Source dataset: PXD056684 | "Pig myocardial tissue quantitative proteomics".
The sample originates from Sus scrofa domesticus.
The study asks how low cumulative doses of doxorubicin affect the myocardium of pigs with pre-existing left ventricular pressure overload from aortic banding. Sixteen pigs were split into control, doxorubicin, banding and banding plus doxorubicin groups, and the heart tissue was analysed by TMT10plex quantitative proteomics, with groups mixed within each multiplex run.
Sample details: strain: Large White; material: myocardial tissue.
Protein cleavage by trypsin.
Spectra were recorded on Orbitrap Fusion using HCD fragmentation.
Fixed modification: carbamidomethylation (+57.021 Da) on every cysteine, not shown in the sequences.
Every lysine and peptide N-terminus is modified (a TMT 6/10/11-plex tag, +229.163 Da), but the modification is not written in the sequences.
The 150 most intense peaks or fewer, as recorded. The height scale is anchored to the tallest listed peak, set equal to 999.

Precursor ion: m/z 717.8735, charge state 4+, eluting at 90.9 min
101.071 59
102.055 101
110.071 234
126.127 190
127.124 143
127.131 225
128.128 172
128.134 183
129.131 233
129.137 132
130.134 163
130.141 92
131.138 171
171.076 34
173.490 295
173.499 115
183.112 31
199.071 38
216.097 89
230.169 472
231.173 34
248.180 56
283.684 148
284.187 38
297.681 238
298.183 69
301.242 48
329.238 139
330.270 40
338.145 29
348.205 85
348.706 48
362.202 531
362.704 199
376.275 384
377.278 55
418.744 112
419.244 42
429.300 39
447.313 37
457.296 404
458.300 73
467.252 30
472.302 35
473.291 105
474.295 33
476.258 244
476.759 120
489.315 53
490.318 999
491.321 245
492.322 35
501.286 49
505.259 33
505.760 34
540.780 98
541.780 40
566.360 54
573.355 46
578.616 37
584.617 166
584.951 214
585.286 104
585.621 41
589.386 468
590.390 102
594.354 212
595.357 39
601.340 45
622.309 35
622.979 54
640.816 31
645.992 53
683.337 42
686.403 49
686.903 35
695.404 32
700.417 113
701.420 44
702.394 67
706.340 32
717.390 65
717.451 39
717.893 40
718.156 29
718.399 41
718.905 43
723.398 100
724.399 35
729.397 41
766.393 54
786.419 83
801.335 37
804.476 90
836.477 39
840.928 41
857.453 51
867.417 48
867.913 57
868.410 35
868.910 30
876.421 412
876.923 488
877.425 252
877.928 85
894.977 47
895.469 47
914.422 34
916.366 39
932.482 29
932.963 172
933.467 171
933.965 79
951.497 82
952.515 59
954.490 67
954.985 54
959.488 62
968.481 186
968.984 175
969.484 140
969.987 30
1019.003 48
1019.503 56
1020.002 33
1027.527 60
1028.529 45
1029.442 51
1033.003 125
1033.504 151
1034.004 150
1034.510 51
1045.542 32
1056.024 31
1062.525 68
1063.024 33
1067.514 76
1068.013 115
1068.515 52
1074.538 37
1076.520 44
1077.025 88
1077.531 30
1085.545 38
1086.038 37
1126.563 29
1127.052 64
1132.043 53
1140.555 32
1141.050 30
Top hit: VQHELDEAEERADIAESQVNK (0.99)
Mods: only the fixed ones
Molecular formula: C115[13C]8H200N32[15N]2O44
Precursor error: -0.6 ppm
Backbone bonds with an ion: 16 of 20
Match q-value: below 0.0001
Neutral mass: 2867.465 Da
Order not fixed by the main ion series: A8-E9, E10-D13
Fragment matches:
imm. Q	101.071
imm. E	102.055
imm. H	110.071
tag reporter	126.127
tag reporter	127.124
tag reporter	127.131
tag reporter	128.128
tag reporter	128.134
tag reporter	129.131
tag reporter	129.137
tag reporter	130.134
tag reporter	130.141
tag reporter	131.138
internal SQ	216.097
whole tag	230.169
whole tag 13C	231.173
b3++	297.681
b3++ 13C	298.183
a1	301.242
b1	329.238
b4++	362.202
b4++ 13C	362.704
y1	376.275
y1 13C	377.278
b5++	418.744
b5++ 13C	419.244
a2	429.300
b2	457.296
b2 13C	458.300
b6-H2O++	467.252
y2-NH3	473.291
y2-NH3 13C	474.295
b6++	476.258
b6++ 13C	476.759
y2	490.318
y2 13C	491.321
y2 13C2	492.322
b7++	540.780
a3	566.360
b13+++	584.617
b13+++ 13C	584.951
b13+++ 13C2	585.286
b13+++ 13C3	585.621
y3	589.386
y3 13C	590.390
b3	594.354
b3 13C	595.357
b14+++	622.309
b9++	640.816
b15+++	645.992
a4	695.404
y4-NH3	700.417
y4-NH3 13C	701.420
b4	723.398
b4 13C	724.399
y12-NH3++	786.419
y5	804.476
b5	836.477
b13-H2O++	867.417
b13-NH3++	867.913
b13-NH3++ 13C	868.410
b13-NH3++ 13C2	868.910
b13++	876.421
b13++ 13C	876.923
b13++ 13C2	877.425
b13++ 13C3	877.928
b14++	932.963
b14++ 13C	933.467
b14++ 13C2	933.965
y15++	959.488
b15++	968.481
b15++ 13C	968.984
b15++ 13C2	969.484
b15++ 13C3	969.987
b16++	1033.003
b16++ 13C	1033.504
b16++ 13C2	1034.004
b16++ 13C3	1034.510
b17-H2O++	1067.514
b17-NH3++	1068.013
b17-NH3++ 13C	1068.515
b17++	1076.520
b17++ 13C	1077.025
b17++ 13C2	1077.531
b18-NH3++	1132.043
b18++	1140.555
b18++ 13C	1141.050